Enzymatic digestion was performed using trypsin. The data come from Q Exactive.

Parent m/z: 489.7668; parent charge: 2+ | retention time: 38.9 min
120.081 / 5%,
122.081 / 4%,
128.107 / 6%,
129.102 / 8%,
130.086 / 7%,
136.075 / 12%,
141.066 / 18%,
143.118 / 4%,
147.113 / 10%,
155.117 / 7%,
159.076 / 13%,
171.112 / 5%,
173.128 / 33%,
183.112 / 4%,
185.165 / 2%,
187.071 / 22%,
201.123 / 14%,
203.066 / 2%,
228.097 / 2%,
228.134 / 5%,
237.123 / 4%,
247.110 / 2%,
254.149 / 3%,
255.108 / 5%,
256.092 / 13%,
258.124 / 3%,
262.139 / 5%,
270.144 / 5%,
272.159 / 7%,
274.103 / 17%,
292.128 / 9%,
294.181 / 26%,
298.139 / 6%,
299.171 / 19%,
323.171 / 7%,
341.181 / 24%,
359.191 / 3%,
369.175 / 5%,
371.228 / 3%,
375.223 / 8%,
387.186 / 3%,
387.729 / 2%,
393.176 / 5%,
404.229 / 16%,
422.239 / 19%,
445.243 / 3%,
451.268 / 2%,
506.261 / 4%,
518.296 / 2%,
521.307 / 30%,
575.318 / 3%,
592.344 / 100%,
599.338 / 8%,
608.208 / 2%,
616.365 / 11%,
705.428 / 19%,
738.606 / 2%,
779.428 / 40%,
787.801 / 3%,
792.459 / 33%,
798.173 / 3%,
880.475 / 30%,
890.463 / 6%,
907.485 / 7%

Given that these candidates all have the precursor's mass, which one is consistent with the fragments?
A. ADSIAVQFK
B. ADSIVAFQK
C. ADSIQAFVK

Candidate A: ADSIAVQFK. b and y ions matched in the spectrum: 11 for A, 9 for B and 8 for C.

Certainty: 0.99
Assignments:
592.34 → y5
792.46 → y7
173.13 → internal SI-CO
521.31 → y4
294.18 → y2
187.07 → b2
422.24 → y3
705.43 → y6
299.17 → internal AVQ
274.10 → b3
404.23 → y3-H2O
201.12 → internal SI
159.08 → a2
256.09 → b3-H2O
147.11 → y1
129.10 → y1-H2O
907.49 → y8
272.16 → internal SIA
130.09 → y1-NH3
890.46 → y8-NH3
369.18 → b4-H2O
120.08 → F immonium
171.11 → internal AV
228.13 → internal VQ
143.12 → internal AV-CO
183.11 → internal SI-H2O
371.23 → internal SIAV
359.19 → a4
575.32 → y5-NH3
387.19 → b4
254.15 → internal SIA-H2O
445.24 → y8-H2O++
387.73 → y7-H2O++
203.07 → internal DS